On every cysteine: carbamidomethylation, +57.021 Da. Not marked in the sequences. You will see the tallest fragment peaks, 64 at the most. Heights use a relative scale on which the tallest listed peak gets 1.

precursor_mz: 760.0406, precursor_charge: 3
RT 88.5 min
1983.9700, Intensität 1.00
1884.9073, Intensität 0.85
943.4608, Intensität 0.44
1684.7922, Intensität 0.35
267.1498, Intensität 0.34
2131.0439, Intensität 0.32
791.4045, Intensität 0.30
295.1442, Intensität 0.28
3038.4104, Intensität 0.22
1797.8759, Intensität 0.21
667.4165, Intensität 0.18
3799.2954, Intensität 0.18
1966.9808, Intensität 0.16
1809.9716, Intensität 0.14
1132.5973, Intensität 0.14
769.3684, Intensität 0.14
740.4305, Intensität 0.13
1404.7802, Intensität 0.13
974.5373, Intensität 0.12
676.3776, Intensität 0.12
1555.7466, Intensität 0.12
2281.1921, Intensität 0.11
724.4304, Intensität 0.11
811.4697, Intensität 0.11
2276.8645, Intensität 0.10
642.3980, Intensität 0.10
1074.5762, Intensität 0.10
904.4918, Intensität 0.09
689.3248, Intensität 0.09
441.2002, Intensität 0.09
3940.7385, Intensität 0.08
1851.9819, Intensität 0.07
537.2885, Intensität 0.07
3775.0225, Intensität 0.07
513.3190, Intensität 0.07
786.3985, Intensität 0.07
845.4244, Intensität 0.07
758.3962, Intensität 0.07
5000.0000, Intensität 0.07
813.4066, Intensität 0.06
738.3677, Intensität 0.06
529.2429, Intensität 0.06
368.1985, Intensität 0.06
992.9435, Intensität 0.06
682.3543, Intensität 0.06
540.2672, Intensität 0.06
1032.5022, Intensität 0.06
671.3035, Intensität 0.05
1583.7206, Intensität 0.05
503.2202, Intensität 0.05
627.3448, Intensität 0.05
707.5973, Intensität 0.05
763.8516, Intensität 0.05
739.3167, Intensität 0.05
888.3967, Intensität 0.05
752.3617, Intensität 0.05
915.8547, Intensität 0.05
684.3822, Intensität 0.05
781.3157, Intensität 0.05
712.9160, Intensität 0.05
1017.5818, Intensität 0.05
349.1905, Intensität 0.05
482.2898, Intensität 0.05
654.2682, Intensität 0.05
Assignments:
ion	m/z
y4	513.3190
y5	676.3776
y6	791.4045
y7	904.4918
y8	1017.5818
y9	1132.5973
y12	1555.7466
y13	1684.7922
y14	1797.8759
y15	1884.9073
y16	1983.9700
y17	2131.0439
b2	295.1442
y12-18(2+)	769.3684
a2	267.1498
internal-IEEM	503.2202
Candidates, best first:
- FFVSIEEMYDIIDYTHKK: 0.99
Mods: none
Elemental formula: C107H156N22O31S
Monoisotopic mass: 2277.1028 Da
Cleavages seen: 12 of 17
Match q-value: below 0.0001
Measured neutral mass: 2277.100 Da

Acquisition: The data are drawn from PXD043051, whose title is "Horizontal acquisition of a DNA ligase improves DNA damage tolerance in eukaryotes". Origin (species): Adineta vaga. Conditions of this sample: material: whole animal soluble protein extract. The enzyme used for digestion was trypsin. The spectra were recorded on timsTOF Pro.